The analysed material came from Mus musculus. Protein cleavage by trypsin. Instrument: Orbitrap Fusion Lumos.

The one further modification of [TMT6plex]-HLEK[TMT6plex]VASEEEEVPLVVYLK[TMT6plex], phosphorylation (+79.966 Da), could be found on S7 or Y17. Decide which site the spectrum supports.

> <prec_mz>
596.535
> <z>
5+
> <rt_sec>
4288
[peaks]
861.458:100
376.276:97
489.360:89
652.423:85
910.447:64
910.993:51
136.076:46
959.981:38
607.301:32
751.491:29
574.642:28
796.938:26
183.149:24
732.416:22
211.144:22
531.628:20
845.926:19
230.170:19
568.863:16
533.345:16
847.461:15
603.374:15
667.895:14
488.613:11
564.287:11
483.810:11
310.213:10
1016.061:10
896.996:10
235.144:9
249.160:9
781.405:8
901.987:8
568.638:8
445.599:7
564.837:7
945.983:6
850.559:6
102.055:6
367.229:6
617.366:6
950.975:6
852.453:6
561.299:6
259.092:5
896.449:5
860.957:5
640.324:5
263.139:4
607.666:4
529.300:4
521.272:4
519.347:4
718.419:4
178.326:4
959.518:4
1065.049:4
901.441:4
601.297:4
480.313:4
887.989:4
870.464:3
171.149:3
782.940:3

[TMT6plex]-HLEK[TMT6plex]VAS[Phospho]EEEEVPLVVYLK[TMT6plex], with S7 as the site. A modification at S7 accounts for y3 at 652.423, b11^2 at 910.447 and b12^2 at 959.981, whereas one at Y17 does not.

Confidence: 0.99
What each peak is: {"y1": 376.28, "y2": 489.36, "y3": 652.42, "y4": 751.49, "y5": 850.56, "b1": 367.23, "b2": 480.31, "b4^2": 483.81, "b5^2": 533.35, "b6^2": 568.86, "b9^2": 781.41, "b9^3": 521.27, "b10^2": 845.93, "b10^3": 564.29, "b11^2": 910.45, "b11^3": 607.30, "b12^2": 959.98, "b12^3": 640.32, "b14^2": 1065.05, "b7-98^2": 603.37, "b8-98^2": 667.90, "b9-98^2": 732.42, "b10-98^2": 796.94, "b11-98^2": 861.46, "b11-18^2": 901.44, "b12-98^2": 910.99, "b12-18^2": 950.98, "b13-98^2": 959.52, "b14-98^2": 1016.06, "internal PL-28": 183.15, "internal PL": 211.14, "internal VY-28": 235.14, "internal EE": 259.09, "internal VY": 263.14, "internal VPL": 310.21, "immonium E": 102.06, "immonium Y": 136.08, "cleaved tag": 230.17}